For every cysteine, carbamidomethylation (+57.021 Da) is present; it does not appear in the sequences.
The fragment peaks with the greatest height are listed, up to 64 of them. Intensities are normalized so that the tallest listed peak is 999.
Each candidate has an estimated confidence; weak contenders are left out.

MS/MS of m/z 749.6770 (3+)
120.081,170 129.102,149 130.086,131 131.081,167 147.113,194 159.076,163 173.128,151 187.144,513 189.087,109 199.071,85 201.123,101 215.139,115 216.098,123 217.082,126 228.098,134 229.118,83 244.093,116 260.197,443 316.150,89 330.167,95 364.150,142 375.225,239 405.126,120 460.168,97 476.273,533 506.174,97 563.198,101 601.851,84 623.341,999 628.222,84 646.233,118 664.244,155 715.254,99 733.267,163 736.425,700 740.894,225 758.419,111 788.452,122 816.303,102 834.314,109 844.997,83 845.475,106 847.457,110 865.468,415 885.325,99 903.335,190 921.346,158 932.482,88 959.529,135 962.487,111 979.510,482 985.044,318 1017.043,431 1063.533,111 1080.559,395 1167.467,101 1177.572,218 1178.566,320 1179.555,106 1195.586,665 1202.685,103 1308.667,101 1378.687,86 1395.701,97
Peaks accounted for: y1+ +K 147.11; y2+ +L 260.20; y3+ +D 375.23; y4+ +T 476.27; y5+ +F 623.34; y6+ +L 736.43; y7+ +E 865.47; y8+ +N 979.51; y9+ +T 1080.56; y10+ +D 1195.59; y11+ +L 1308.67; y12+ +S 1395.70; b2+ +AS 159.08; b6+ 563.20; b7+ +T 664.24; b12+ 1167.47; y1-H2O+ 129.10; y1-NH3+ 130.09; y7-H2O+ 847.46; y8-NH3+ 962.49; y9-NH3+ 1063.53; y10-H2O+ 1177.57; y10-NH3+ 1178.57; y12-NH3+ 1378.69; b3-H2O+ 228.10; b7-H2O+ 646.23; b8-H2O+ 733.27; b9-H2O+ 834.31; b10-H2O+ 921.35; a2+ 131.08; int(SL-CO) 173.13; int(TS) 189.09; int(DT-H2O) 199.07; int(SL) 201.12; int(TN) 216.10; int(DT) 217.08; int(LD) 229.12; int(NE) 244.09; int(SLD) 316.15; int(LDT) 330.17; int(FTD) 364.15; int(SSDD) 405.13; int(DTNE) 460.17; immonium F 120.08
First choice: ASSSDDTSTSLDTNELFTDLK - 0.99
Theoretical neutral mass: 2246.0074 Da | Error: +0.8 ppm | Protein's organism: Pisum sativum

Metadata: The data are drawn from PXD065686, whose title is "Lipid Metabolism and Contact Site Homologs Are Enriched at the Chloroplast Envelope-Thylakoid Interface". The sample comes from Lathyrus oleraceus. Sample details: material: chloroplast membrane fraction; extract: sucrose gradient membrane fraction, in-gel tryptic digest. Proteolysis: trypsin. Instrument for these spectra: Orbitrap Eclipse.